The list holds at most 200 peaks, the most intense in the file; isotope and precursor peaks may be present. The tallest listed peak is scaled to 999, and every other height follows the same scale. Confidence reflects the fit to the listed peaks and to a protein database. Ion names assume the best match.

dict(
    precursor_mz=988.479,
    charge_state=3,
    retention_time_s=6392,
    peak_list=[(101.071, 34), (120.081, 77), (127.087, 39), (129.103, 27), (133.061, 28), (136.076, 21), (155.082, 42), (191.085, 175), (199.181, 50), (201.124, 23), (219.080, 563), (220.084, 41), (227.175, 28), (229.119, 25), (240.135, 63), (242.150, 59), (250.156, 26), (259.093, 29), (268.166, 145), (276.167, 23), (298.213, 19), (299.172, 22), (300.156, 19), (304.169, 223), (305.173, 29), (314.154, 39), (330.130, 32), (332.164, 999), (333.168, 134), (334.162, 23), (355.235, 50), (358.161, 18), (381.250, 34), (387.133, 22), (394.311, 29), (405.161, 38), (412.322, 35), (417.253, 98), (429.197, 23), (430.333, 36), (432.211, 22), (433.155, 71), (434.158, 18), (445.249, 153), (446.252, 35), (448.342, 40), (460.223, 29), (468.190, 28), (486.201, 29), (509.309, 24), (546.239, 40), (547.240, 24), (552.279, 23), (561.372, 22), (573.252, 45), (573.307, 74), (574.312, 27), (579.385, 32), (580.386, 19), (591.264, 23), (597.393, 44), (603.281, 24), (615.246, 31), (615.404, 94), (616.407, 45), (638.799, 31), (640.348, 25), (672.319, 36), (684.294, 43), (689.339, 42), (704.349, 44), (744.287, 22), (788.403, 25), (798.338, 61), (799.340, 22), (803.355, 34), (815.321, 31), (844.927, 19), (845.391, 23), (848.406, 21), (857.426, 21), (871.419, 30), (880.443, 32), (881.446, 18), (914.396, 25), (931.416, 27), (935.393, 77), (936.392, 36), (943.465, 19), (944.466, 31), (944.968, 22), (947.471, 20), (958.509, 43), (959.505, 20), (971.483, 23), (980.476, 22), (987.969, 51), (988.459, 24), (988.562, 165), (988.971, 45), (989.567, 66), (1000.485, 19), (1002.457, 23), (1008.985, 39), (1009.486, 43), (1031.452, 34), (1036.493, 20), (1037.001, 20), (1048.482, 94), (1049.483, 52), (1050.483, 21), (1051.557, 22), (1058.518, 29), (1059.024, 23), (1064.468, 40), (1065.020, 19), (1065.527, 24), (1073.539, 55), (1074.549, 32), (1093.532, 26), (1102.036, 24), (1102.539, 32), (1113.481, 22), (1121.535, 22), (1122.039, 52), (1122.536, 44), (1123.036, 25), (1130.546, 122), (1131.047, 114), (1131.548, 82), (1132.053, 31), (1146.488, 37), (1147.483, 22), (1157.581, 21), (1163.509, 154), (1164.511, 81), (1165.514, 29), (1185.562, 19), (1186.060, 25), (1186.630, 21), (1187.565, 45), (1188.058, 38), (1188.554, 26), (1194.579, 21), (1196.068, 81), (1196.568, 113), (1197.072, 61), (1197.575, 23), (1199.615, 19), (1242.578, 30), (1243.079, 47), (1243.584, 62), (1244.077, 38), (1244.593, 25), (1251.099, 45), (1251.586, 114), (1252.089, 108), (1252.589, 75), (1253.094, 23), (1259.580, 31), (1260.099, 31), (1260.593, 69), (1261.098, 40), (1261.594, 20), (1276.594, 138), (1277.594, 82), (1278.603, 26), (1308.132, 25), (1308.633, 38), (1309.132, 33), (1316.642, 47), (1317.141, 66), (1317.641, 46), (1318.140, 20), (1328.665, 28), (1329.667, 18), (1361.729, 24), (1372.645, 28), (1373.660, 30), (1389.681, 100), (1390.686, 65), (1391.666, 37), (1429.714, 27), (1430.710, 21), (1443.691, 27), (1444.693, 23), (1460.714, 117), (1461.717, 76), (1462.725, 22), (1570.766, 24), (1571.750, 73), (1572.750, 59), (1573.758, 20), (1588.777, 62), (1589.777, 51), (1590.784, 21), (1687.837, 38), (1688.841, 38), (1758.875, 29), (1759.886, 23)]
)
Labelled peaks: 133.06 y1; 432.21 y4; 684.29 y6; 798.34 y7; 935.39 y8; 1048.48 y9; 1163.51 y10; 638.80 y11++; 1389.68 y12; 1460.71 y13; 1588.78 y14; 1758.88 y16; 944.47 y17++; 1008.99 y18++; 1058.52 y19++; 1102.04 y20++; 1130.55 y21++; 1196.07 y22++; 1260.10 y23++; 1316.64 y24++; 219.08 b2; 332.16 b3; 445.25 b4; 573.31 b5; 704.35 b6; 848.41 b8; 947.47 b9; 1276.59 b12; 1687.84 b16; 1031.45 y9-NH3; 1146.49 y10-NH3; 573.25 y10-H2O++; 1372.65 y12-NH3; 1443.69 y13-NH3; 1570.77 y14-H2O; 1571.75 y14-NH3; 1093.53 y20-NH3++; 1121.54 y21-H2O++; 1122.04 y21-NH3++; 1251.10 y23-H2O++; 1251.59 y23-NH3++; 1308.13 y24-NH3++; 155.08 b2-CH4SO; 268.17 b3-CH4SO; 314.15 b3-H2O; 381.25 b4-CH4SO; 509.31 b5-CH4SO; 640.35 b6-CH4SO; 191.09 a2; 304.17 a3; 417.25 a4; 199.18 internal LI-CO; 201.12 internal VE-CO; 227.18 internal LI; 229.12 internal VE; 242.15 internal IQ; 259.09 internal EE; 298.21 internal ALI; 299.17 internal AVQ; 300.16 internal EAV; 330.13 internal EEA; 355.24 internal LIQ; 358.16 internal VEE; 429.20 internal VEEA; 101.07 imm(Q); 220.08 b2 M+1; 305.17 a3 M+1; 333.17 b3 M+1; 446.25 b4 M+1; 574.31 b5 M+1; 799.34 y7 M+1; 936.39 y8 M+1; 944.97 y17++ M+1; 1009.49 y18++ M+1; 1049.48 y9 M+1; 1050.48 y9 M+2; 1059.02 y19++ M+1; 1102.54 y20++ M+1; 1122.54 y21-NH3++ M+1; 1123.04 y21-NH3++ M+2; 1131.05 y21++ M+1; 1131.55 y21++ M+2; 1132.05 y21++ M+3; 1147.48 y10-NH3 M+1; 1164.51 y10 M+1; 1165.51 y10 M+2; 1196.57 y22++ M+1; 1197.07 y22++ M+2; 1197.58 y22++ M+3; 1252.09 y23-NH3++ M+1; 1252.59 y23-NH3++ M+2; 1253.09 y23-NH3++ M+3; 1260.59 y23++ M+1; 1261.10 y23++ M+2; 1261.59 y23++ M+3; 1277.59 b12 M+1; 1278.60 b12 M+2; 1308.63 y24-NH3++ M+1; 1309.13 y24-NH3++ M+2; 1317.14 y24++ M+1; 1317.64 y24++ M+2; 1318.14 y24++ M+3; 1373.66 y12-NH3 M+1; 1390.69 y12 M+1; 1444.69 y13-NH3 M+1; 1461.72 y13 M+1; 1462.73 y13 M+2; 1572.75 y14-NH3 M+1; 1573.76 y14-NH3 M+2; 1589.78 y14 M+1; 1590.78 y14 M+2; 1688.84 b16 M+1; 1759.89 y16 M+1
Best hit: M(ox)ALIQMGSVEEAVQALIDLHNHDLGEN, probability 0.99
Mods: oxidation on M1; Share of listed intensity explained: 72%; Order not fixed by the main ion series: M1-A2, H22-D23, L24-E26

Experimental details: The sample derives from Homo sapiens. Conditions of this sample: material: bladder tissue; method: LC-MS/MS, Q Exactive HF. Fragmentation by HCD.